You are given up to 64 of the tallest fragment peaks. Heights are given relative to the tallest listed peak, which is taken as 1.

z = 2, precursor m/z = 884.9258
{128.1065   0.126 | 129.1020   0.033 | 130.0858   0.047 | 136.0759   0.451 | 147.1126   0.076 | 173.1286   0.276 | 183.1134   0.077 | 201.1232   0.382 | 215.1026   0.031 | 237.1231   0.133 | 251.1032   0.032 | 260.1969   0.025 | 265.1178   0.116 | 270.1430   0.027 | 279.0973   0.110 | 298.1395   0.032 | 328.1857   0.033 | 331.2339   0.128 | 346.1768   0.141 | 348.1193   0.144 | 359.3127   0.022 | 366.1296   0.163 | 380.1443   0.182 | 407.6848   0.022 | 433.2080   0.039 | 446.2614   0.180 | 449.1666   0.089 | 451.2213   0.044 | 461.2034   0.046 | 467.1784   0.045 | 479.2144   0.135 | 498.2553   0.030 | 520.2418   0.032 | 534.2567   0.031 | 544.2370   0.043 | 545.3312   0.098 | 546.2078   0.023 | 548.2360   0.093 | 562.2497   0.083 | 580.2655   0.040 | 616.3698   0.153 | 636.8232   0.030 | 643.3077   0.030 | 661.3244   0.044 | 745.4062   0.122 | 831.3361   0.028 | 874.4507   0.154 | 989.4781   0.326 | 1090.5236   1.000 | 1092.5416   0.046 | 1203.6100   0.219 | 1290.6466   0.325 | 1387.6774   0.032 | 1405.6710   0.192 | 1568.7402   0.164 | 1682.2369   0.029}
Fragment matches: 147.1126: y1 | 260.1969: y2 | 331.2339: y3 | 446.2614: y4 | 545.3312: y5 | 616.3698: y6 | 745.4062: y7 | 874.4507: y8 | 989.4781: y9 | 1090.5236: y10 | 1203.6100: y11 | 1290.6466: y12 | 1405.6710: y13 | 1568.7402: y14 | 201.1232: b2 | 479.2144: b4 | 129.1020: y1-18 | 130.0858: y1-17 | 636.8232: y12-18^2 | 183.1134: b2-18 | 346.1768: b3-18 | 461.2034: b4-18 | 548.2360: b5-18 | 661.3244: b6-18 | 173.1286: a2 | 451.2213: a4 | 215.1026: VD internal | 237.1231: TY-28 internal | 251.1032: YD-28 internal | 265.1178: TY internal | 279.0973: YD internal | 348.1193: YDS-18 internal | 366.1296: YDS internal | 380.1443: TYD internal | 467.1784: TYDS internal | 136.0759: immonium Y
First choice: VTYDSITDEEAVDALK, secure
Molecular formula: C76H121N17O31; Precursor mass error: -2.5 ppm; Bonds covered: 14 of 15; From protein: Tryptophan synthase beta chain (trpB, P07600); Position in protein: 324-339; Order not shown by the fragments: V1-T2

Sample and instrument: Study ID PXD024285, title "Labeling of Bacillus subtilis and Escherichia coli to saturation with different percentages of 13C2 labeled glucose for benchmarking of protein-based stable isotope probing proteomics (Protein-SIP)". The study's record names Escherichia coli and Bacillus subtilis subsp. subtilis 6051-HGW. Benchmark for protein-based stable isotope probing: Escherichia coli and Bacillus subtilis pure cultures were grown to saturation labeling with glucose in which 0 to 10% was replaced by single-carbon labeled 13C2 glucose (eight levels, triplicate cultures). Proteomes were measured to test algorithms estimating 13C content of peptides. The sample: strain: ATCC 6051; material: cells; medium: Bacillus minimal medium with glucose; treatment: glucose-2-13C labeling; dose: 0% 13C2 glucose (natural abundance). Digestion: trypsin. These are HCD spectra acquired on Q Exactive Plus.